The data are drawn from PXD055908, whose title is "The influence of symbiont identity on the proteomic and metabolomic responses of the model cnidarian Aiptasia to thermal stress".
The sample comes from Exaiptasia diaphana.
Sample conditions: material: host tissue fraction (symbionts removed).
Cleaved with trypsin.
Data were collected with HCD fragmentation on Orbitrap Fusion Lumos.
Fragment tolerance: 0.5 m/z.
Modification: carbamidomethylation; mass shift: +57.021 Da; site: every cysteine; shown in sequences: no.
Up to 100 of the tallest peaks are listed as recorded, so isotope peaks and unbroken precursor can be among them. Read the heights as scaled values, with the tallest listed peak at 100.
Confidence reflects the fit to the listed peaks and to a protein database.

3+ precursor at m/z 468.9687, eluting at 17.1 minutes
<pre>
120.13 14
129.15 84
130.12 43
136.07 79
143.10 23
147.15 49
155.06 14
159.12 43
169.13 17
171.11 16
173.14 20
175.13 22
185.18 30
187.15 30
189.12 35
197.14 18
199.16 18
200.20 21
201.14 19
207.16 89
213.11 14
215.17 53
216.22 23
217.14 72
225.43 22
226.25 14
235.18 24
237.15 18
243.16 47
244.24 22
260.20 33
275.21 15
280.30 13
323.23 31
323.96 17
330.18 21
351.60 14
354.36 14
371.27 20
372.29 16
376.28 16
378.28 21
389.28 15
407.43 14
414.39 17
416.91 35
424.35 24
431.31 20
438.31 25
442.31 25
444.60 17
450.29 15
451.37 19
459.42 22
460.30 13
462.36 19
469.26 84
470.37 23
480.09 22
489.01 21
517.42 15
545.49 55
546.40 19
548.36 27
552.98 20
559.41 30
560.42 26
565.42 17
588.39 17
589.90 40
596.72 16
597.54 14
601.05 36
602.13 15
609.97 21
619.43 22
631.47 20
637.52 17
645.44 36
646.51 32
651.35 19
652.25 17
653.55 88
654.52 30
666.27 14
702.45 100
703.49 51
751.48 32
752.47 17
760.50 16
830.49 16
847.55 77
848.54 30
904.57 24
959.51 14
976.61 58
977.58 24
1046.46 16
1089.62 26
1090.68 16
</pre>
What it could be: {"LVTVIKPGKPPQK": "99%"}
PTMs: none
Formula: C66H117N17O16
Cleavages seen: 4 of 12
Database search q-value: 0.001
Neutral mass: 1403.884 Da
Peak identities: 147.15 y1+; 275.21 y2+; 213.11 b2+; 517.42 b10++; 129.15 y1-H2O+; 185.18 a2+; 376.28 y7++ or b7++; 751.48 y7+ or b7+